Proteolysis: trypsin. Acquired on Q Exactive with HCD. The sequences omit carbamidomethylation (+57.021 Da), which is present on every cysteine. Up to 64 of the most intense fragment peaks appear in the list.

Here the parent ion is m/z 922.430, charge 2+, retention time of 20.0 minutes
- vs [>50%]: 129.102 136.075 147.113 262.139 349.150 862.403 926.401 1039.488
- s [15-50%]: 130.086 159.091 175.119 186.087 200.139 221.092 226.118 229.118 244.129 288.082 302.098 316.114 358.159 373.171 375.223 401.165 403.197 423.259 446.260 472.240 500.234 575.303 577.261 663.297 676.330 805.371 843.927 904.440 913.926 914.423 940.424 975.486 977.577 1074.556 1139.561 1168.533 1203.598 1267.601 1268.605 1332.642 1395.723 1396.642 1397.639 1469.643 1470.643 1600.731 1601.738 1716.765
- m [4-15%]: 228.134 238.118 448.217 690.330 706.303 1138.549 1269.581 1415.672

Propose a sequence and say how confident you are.
YGQVEEVLPAM(ox)GYSER
ID confidence: near certain, 99%

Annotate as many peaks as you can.
175.119 [y1] | 926.401 [y8] | 1039.488 [y9] | 1138.549 [y10] | 1267.601 [y11] | 1396.642 [y12] | 221.092 [b2] | 349.150 [b3] | 448.217 [b4] | 577.261 [b5] | 706.303 [b6] | 805.371 [b7] | 862.403 [y8-CH4SO] | 975.486 [y9-CH4SO] | 1074.556 [y10-CH4SO] | 1203.598 [y11-CH4SO] | 1332.642 [y12-CH4SO] | 358.159 [internal VEE] | 136.075 [Y immonium] | 1139.561 [y10 13C] | 1268.605 [y11 13C] | 1397.639 [y12 13C]

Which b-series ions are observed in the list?
b2, b3, b4, b5, b6 and b7.

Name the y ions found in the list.
y1, y8, y9, y10, y11 and y12.

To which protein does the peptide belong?
CobW/HypB/UreG nucleotide-binding domain-containing protein (COPRO5265_1089, B5Y9F3, Coprothermobacter proteolyticus), residues 363 to 378.

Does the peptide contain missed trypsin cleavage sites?
Zero missed sites.